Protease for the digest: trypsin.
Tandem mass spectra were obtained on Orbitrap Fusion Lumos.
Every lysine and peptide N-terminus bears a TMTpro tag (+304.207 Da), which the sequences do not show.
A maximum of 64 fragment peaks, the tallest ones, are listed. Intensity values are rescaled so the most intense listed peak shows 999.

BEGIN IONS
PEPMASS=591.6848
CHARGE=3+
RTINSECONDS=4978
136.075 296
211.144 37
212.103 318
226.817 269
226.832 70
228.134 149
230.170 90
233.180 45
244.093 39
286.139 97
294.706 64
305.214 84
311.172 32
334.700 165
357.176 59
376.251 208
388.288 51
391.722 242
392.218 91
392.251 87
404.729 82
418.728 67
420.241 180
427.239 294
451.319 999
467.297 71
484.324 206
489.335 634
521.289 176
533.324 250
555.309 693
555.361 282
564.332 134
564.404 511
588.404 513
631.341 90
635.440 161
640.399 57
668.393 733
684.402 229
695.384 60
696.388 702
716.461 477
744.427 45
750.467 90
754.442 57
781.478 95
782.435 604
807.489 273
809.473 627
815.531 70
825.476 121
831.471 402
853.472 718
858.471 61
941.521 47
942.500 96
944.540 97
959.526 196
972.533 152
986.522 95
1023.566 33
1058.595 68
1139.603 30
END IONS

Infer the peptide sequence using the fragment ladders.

The precursor m/z of 591.6848 at charge 3+ translates to a neutral mass of 1772.033 Da.

y-ion series, C-terminus onward, starting at 19.018 (water plus a proton):
y1 451.319: +432.301 = K(+304.21)
y2 564.404: +113.085 = L/I
y3 635.440: +71.036 = A
y4 750.467: +115.027 = D
y5 807.489: +57.022 = G
MH+ - last y ion: 965.55 = an unresolved gap

Reading from the N-terminal end, the b series starts at a proton (1.007):
b2 555.309: +554.302 = a mass that would fit C + F, or S + Y, after taking off the terminal +304.21
b3 668.393: +113.084 = L/I
b4 782.435: +114.042 = N
b5 853.472: +71.037 = A

From b 853.472, y 807.489 and the neutral mass: 113.09 = L/I

So far the sequence reads <gap 554.302>LNALGDALK, with masses in place of the unread parts. I and L are not distinguished.

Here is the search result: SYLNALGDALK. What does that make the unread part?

[TMTpro]-SY weighs 554.303, for the gap of 554.302.
The whole peptide comes to 1772.033 Da, against 1772.033 measured.

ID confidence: secure
Assignments: Y immonium = 136.075, int(GDA) = 244.093, int(LGD) = 286.139, tag ion = 305.214, int(ALGD) = 357.176, y1 = 451.319, b2 = 555.309, y2 = 564.404, y3 = 635.440, a3 = 640.399, b3 = 668.393, y4 = 750.467, a4 = 754.442, b4 = 782.435, y5 = 807.489, a5 = 825.476, b5 = 853.472